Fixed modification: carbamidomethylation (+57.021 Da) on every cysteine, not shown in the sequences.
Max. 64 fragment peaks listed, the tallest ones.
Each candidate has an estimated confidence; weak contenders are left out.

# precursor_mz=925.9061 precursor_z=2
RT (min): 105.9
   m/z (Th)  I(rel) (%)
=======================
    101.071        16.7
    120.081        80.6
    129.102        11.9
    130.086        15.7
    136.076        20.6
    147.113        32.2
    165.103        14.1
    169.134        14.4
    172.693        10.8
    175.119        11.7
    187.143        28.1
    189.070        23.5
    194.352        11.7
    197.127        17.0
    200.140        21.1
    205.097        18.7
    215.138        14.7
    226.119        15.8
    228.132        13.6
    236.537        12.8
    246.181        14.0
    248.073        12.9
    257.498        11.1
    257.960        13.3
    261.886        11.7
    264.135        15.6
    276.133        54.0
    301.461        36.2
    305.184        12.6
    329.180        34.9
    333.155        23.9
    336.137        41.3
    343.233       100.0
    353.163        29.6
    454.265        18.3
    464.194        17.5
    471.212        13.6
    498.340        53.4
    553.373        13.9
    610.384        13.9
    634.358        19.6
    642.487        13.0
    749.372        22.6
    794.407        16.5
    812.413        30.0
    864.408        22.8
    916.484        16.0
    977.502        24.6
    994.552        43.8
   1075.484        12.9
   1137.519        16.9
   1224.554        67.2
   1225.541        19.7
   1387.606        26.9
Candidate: MGFQYSCIDDYQPVK [99%]
PTMs: only the fixed ones
Chemical formula: C82H119N19O26S2
Calculated monoisotopic mass: 1849.8015 Da
Error: -2.1 ppm
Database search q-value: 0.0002
Precursor neutral mass: 1849.798 Da
Order not shown by the fragments: M1-G2, Y11-Q12
Peak assignments:
343.233 → y3
120.081 → F immonium
1224.554 → y10
276.133 → int. FQ
336.137 → b3
147.113 → y1
1387.606 → y11
977.502 → y8
333.155 → int. GFQ
189.070 → b2
864.408 → y7
749.372 → y6
136.076 → Y immonium
634.358 → y5
205.097 → int. GF
454.265 → y4-NH3
464.194 → b4
197.127 → int. PV
1137.519 → y9
101.071 → Q immonium
226.119 → int. QP
130.086 → y1-NH3
169.134 → int. PV-CO
246.181 → y2
129.102 → y1-H2O

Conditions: Derived from Sus scrofa domesticus. Protease: trypsin. The spectra come from Q Exactive HF, and fragmentation was by HCD.